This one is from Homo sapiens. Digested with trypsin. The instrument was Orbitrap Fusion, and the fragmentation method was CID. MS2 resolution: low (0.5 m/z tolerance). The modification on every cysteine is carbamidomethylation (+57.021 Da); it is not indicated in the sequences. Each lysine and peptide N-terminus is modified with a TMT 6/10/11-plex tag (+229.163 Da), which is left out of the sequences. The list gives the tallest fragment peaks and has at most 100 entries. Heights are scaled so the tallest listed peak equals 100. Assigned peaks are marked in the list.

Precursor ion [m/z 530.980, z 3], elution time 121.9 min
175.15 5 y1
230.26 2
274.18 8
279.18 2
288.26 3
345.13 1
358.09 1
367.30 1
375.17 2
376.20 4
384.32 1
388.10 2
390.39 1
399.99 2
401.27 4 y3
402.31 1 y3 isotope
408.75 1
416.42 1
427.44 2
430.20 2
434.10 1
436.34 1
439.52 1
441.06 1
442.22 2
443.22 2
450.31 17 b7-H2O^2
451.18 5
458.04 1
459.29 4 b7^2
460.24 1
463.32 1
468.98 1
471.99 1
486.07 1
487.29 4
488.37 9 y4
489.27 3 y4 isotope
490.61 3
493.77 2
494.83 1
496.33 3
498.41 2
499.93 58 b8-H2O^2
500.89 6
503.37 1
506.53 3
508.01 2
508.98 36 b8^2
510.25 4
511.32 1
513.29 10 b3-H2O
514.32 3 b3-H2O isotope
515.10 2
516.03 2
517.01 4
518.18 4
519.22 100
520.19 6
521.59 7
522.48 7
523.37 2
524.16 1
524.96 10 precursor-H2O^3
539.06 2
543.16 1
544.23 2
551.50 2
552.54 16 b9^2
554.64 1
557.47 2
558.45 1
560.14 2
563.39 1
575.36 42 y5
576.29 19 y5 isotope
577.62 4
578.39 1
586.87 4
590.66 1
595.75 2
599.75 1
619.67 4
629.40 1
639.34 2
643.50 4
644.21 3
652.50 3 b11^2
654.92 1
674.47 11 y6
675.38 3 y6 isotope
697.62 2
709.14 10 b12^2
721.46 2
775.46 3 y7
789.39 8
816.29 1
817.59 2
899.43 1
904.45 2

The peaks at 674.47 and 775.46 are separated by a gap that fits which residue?
The difference is 100.99, which corresponds to threonine (T), residue mass 101.05.

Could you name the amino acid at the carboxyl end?
R, that is, arginine.

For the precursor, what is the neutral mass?
From (m/z − 1.00728) × 3 we get 1589.918 Da.

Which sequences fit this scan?
- SLTPSTTVSSILR (99%)

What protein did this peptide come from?
Disks large homolog 5 (DLG5, Q8TDM6), residues 1181 to 1193.

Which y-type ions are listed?
y1, y3, y4, y5, y6 and y7.